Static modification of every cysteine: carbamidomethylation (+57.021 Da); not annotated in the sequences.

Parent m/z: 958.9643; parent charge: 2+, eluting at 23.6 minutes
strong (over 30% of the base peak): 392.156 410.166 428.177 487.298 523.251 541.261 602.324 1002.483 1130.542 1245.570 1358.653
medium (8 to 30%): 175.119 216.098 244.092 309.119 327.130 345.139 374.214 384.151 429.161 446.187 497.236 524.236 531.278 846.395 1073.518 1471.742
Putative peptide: ENTTIIDGAGVEDDIQAR
Estimated confidence: 0.99
Elemental formula: C78H129N23O33
Theoretical neutral mass: 1915.9123 Da
Backbone bonds with an ion: 13 of 17
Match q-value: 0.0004
Ion assignments:
- y1, 175.119
- a2, 216.098
- b2, 244.092
- b3-18, 327.130
- b3, 345.139
- y3, 374.214
- b4-18, 428.177
- b4-17, 429.161
- b4, 446.187
- y4, 487.298
- b5-18, 541.261
- y5, 602.324
- y7, 846.395
- y9, 1002.483
- y10, 1073.518
- y11, 1130.542
- y12, 1245.570
- y13, 1358.653
- y14, 1471.742

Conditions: Sample details: material: biological traces on historical clothing; extract: SDS-PAGE single band, trypsin digest. The protein sample was treated with trypsin for digestion. The spectra were recorded on Orbitrap Astral.